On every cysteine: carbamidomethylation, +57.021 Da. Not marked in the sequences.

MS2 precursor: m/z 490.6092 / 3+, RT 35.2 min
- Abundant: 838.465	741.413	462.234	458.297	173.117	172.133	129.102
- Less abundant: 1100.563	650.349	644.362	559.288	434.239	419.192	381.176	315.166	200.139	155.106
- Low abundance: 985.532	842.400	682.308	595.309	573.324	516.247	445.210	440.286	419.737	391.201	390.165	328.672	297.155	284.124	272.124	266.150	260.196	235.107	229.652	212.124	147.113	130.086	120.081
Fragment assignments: 458.297 -> y(4); 838.465 -> y(8); 741.413 -> y(7); 462.234 -> int AKDF; 129.102 -> y(1)-H2O; 381.176 -> int PPAD; 315.166 -> int AKD; 1100.563 -> y(10); 200.139 -> int AK; 650.349 -> y(12)++; 644.362 -> y(6); 573.324 -> y(5); 985.532 -> y(9); 440.286 -> y(4)-H2O; 147.113 -> y(1); 266.150 -> int PPA; 419.737 -> y(8)++; 260.196 -> y(2); 120.081 -> F immonium; 284.124 -> int PAD; 229.652 -> y(4)++; 130.086 -> y(1)-NH3; 595.309 -> int PADPTI
Leading candidate: (+42.01)-KAKDFPPADPTIK
Probability correct: 0.90
PTMs: acetylation on the N-terminus; Formula: C68H108N16O20; Calculated mass: 1468.7926 Da; Precursor mass error: +9.0 ppm; Bond coverage: 10 of 12; Precursor neutral mass: 1468.806 Da

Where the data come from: The sample was obtained from Homo sapiens. Peptides were fragmented with HCD.